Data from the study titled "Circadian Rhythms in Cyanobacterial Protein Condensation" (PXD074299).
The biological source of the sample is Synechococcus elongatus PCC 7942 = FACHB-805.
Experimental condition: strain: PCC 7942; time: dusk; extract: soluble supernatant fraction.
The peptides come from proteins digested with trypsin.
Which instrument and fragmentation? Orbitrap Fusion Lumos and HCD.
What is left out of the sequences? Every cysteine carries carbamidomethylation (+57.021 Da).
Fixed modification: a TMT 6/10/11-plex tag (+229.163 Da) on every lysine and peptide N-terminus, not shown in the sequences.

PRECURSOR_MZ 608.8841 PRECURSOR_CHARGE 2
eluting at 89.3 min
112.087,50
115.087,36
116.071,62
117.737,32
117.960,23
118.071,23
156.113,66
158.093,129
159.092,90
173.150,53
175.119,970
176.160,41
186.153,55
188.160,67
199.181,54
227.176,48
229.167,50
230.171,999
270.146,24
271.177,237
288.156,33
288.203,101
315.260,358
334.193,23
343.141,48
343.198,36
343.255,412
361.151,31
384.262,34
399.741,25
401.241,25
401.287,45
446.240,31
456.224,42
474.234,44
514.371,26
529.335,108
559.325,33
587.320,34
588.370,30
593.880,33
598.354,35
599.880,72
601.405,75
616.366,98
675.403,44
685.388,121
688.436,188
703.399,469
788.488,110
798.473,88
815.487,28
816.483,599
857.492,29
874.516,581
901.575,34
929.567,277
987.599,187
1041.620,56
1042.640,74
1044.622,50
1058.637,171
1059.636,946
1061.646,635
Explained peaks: y1 175.119, y2 288.203, y3 401.287, y4 514.371, y5 601.405, y6 688.436, y7 874.516, b1 343.255, b2 529.335, b3 616.366, b4 703.399, b5 816.483, b6 929.567, y1-NH3 158.093, y2-NH3 271.177, y3-NH3 384.262, y7-NH3 857.492, b3-H2O 598.354, b4-H2O 685.388, b5-H2O 798.473, a1 315.260, a3 588.370, a4 675.403, a5 788.488, a6 901.575, precursor-H2O²⁺ 599.880, int(LI-CO) 199.181, int(LI) 227.176, int(SSL-H2O) 270.146, int(SSL) 288.156, int(WSS-H2O) 343.141, int(WSS) 361.151, int(SSLI) 401.241, int(WSSL) 474.234, imm(R-NH3) 112.087, imm(W) 159.092, tag ion 230.171
Possible peptides:
1. IWSSLILR	almost certain
Share of listed intensity explained: 70%; Organism: Synechococcus elongatus; Neutral mass: 1215.754 Da; Stretches of unproven order: none